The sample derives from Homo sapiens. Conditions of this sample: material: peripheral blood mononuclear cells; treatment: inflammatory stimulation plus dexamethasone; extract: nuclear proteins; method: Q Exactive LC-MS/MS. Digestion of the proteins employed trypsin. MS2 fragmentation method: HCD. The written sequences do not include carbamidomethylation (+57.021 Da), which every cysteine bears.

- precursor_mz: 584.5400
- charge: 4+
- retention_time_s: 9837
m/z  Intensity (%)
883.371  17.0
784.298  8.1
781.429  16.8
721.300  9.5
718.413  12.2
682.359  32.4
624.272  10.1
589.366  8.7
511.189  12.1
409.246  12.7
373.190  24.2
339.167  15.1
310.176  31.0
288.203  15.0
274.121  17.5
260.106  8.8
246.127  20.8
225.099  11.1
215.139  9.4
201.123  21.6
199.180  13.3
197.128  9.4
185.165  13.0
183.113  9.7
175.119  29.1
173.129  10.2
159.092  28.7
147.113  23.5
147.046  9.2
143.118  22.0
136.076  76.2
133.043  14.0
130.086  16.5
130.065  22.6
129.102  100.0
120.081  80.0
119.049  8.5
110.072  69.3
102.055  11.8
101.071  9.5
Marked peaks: 147.113: y1 +K, 310.176: y2 +Y, 409.246: y3 +V, 682.359: y5 +CL, 781.429: y6 +V, 225.099: b2 +HS, 511.189: b5 +DGN, 624.272: b6 +L, 784.298: b7 +C, 883.371: b8 +V, 129.102: y1-H2O, 130.086: y1-NH3, 373.190: LCV internal, 110.072: immonium H, 133.043: immonium C(cam), 136.076: immonium Y
Assignment: HSDGNLCVKVTDDLVCLVYK [high, 99%]
Modifications: only the fixed ones
Monoisotopic mass: 2334.1348 Da
Mass error: -1.7 ppm
Share of listed intensity explained: 53%
Bond coverage: 10 of 19
From protein: Signal recognition particle 9 kDa protein (SRP9, P49458)
Measured neutral mass: 2334.131 Da